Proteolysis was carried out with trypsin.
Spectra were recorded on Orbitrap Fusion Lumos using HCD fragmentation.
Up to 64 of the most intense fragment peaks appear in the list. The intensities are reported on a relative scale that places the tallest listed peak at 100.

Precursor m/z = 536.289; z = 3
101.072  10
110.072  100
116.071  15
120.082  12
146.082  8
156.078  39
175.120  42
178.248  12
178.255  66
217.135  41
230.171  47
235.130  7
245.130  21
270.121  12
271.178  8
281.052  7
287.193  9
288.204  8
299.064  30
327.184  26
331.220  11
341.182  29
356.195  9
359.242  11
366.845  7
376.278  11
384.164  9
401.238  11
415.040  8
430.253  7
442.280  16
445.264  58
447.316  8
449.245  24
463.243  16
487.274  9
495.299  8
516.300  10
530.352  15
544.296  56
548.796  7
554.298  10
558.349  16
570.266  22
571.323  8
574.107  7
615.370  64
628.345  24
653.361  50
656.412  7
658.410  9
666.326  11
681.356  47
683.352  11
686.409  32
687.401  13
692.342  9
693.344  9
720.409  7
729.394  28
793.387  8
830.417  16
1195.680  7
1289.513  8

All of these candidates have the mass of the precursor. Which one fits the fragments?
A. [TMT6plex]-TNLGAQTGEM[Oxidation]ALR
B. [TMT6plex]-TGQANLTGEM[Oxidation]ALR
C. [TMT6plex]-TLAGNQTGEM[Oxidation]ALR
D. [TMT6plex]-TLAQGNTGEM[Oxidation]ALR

Pick A, [TMT6plex]-TNLGAQTGEM[Oxidation]ALR. Tally of matched b and y ions: 10 for A, 7 for B, 7 for C and 6 for D.

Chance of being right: 99%
Annotated peaks:
Imm-Q 101.072
y1 175.120
cleaved tag 230.171
y4-NH3^2 245.130
y2-NH3 271.178
y2 288.204
b1 331.220
int NLGA 356.195
y3 359.242
y4-CH4SO 442.280
b2 445.264
a3 530.352
b3 558.349
y5-CH4SO 571.323
b4 615.370
y6-CH4SO 628.345
a5 658.410
b5 686.409
y6 692.342
y7-CH4SO 729.394
y7 793.387